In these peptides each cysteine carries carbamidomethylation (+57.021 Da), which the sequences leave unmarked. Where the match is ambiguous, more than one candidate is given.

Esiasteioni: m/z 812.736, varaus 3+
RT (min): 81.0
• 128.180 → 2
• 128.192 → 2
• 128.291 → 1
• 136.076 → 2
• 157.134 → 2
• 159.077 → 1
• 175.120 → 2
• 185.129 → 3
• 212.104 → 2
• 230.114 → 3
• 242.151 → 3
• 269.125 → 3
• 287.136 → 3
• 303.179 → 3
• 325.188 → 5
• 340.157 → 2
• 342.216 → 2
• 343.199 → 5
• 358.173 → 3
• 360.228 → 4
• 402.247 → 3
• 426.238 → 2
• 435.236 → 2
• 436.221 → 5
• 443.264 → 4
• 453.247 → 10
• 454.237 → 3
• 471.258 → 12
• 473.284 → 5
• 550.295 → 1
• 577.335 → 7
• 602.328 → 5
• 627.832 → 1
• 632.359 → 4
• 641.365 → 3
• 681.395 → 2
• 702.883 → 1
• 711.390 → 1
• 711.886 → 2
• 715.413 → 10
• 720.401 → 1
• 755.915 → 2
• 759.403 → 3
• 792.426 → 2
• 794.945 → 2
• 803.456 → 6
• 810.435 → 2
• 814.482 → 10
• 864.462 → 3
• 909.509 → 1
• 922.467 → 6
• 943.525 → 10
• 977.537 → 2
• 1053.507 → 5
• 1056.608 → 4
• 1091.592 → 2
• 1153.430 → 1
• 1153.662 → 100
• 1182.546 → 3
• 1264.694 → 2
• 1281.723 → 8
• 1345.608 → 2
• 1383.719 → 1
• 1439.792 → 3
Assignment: LTHGVELNLNYEMYNDEILR - fairly high, 90%
Modified residues: none
Calculated mass: 2435.1791 Da
Matched intensity: 10%
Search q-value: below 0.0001
Observed mass: 2435.186 Da
Fragment assignments:
• 128.180 → 2 [unknown]
• 128.192 → 2 [unknown]
• 128.291 → 1 [unknown]
• 136.076 → 2 [immonium Y]
• 157.134 → 2 [unknown]
• 159.077 → 1 [unknown]
• 175.120 → 2 [y(1)]
• 185.129 → 3 [unknown]
• 212.104 → 2 [unknown]
• 230.114 → 3 [unknown]
• 242.151 → 3 [unknown]
• 269.125 → 3 [unknown]
• 287.136 → 3 [unknown]
• 303.179 → 3 [unknown]
• 325.188 → 5 [unknown]
• 340.157 → 2 [unknown]
• 342.216 → 2 [unknown]
• 343.199 → 5 [unknown]
• 358.173 → 3 [unknown]
• 360.228 → 4 [unknown]
• 402.247 → 3 [unknown]
• 426.238 → 2 [unknown]
• 435.236 → 2 [unknown]
• 436.221 → 5 [unknown]
• 443.264 → 4 [unknown]
• 453.247 → 10 [unknown]
• 454.237 → 3 [unknown]
• 471.258 → 12 [unknown]
• 473.284 → 5 [unknown]
• 550.295 → 1 [unknown]
• 577.335 → 7 [unknown]
• 602.328 → 5 [unknown]
• 627.832 → 1 [b(11)++]
• 632.359 → 4 [unknown]
• 641.365 → 3 [unknown]
• 681.395 → 2 [unknown]
• 702.883 → 1 [unknown]
• 711.390 → 1 [unknown]
• 711.886 → 2 [unknown]
• 715.413 → 10 [unknown]
• 720.401 → 1 [unknown]
• 755.915 → 2 [unknown]
• 759.403 → 3 [y(6)]
• 792.426 → 2 [unknown]
• 794.945 → 2 [unknown]
• 803.456 → 6 [unknown]
• 810.435 → 2 [unknown]
• 814.482 → 10 [unknown]
• 864.462 → 3 [b(8)]
• 909.509 → 1 [unknown]
• 922.467 → 6 [y(7)]
• 943.525 → 10 [unknown]
• 977.537 → 2 [b(9)]
• 1053.507 → 5 [y(8)]
• 1056.608 → 4 [unknown]
• 1091.592 → 2 [b(10)]
• 1153.430 → 1 [unknown]
• 1153.662 → 100 [unknown]
• 1182.546 → 3 [y(9)]
• 1264.694 → 2 [unknown]
• 1281.723 → 8 [unknown]
• 1345.608 → 2 [y(10)]
• 1383.719 → 1 [unknown]
• 1439.792 → 3 [unknown]
Likely also present: LAGTQPLEVLEAVQR (2+, m/z 812.46): b(2) 185.129, b(3) 242.151, y(2) 303.179, b(4) 343.199, y(3) 402.247, b(5) 471.258, y(4) 473.284, y(5) 602.328, b(7) 681.395, y(6) 715.413, b(8) 810.435, y(7) 814.482, b(9) 909.509, y(8) 943.525, y(9) 1056.608, y(10) 1153.662, y(11) 1281.723, y(13) 1439.792

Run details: Proteins were subjected to digestion with trypsin. Spectra from Orbitrap Fusion Lumos, fragmentation method HCD.